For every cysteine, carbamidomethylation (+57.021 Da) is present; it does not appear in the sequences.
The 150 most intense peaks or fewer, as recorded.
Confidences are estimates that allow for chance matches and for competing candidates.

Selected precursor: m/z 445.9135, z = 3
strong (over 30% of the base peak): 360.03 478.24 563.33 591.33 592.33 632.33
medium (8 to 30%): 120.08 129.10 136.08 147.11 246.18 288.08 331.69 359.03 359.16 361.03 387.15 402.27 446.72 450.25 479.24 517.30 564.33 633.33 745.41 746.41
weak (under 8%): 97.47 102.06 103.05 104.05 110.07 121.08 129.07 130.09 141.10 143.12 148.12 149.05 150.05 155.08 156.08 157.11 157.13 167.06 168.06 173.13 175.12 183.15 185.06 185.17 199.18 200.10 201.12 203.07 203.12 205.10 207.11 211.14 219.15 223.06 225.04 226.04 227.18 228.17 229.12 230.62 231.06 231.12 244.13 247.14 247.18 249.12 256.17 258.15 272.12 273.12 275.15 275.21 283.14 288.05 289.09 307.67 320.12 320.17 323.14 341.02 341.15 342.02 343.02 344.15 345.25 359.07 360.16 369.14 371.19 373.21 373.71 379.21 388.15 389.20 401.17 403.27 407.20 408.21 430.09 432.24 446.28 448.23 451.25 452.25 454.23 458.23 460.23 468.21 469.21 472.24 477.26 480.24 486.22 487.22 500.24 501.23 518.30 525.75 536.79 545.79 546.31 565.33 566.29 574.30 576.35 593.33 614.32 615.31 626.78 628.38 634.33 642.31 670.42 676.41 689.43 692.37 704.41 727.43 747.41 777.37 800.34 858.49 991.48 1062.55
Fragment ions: y1-18 129.10, y1-17 130.09, imm. Y 136.08, y1 147.11, y1 iso1 148.12, y3^2 173.13, int. LI-28 199.18, int. ID-28 201.12, int. DD-28 203.07, int. LI 227.18, y2-18 228.17, int. ID 229.12, b4-18^2 230.62, int. DD 231.06, y2 246.18, y2 iso1 247.18, int. GVV 256.17, int. DGV 272.12, int. DDG 288.08, int. DDG iso1 289.09, b2 320.17, int. IDD 344.15, y3 345.25, int. DGVV 371.19, y7^2 373.21, y7^2 iso1 373.71, a3 379.21, int. DDGV 387.15, int. DDGV iso1 388.15, b3-18 389.20, int. IDDG 401.17, y4 402.27, y4 iso1 403.27, b3 407.20, b3 iso1 408.21, a4 450.25, a4 iso1 451.25, a4 iso2 452.25, b4-18 460.23, b4 478.24, b4 iso1 479.24, y5 517.30, y5 iso1 518.30, a5 563.33, a5 iso1 564.33, a5 iso2 565.33, b5-17 574.30, b5 591.33, b5 iso1 592.33, b5 iso2 593.33, y6-18 614.32, y6 632.33, y6 iso1 633.33, y6 iso2 634.33, a6 676.41, b6 704.41, y7 745.41, y7 iso1 746.41, y7 iso2 747.41, y8 858.49, b9 991.48
Peptide call: RYSALIDDGVVK
How sure: 99%
Runners-up: none in contention
Calculated mass: 1334.7194 Da
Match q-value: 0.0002
Measured neutral mass: 1334.719 Da
Residues the ladder does not order: R1-Y2

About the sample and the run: Material from Methylocystis hydrogenophila was analysed. Recorded for this sample: strain: SC2; material: cells. The protein sample was treated with trypsin for digestion. Acquisition was done on Q Exactive.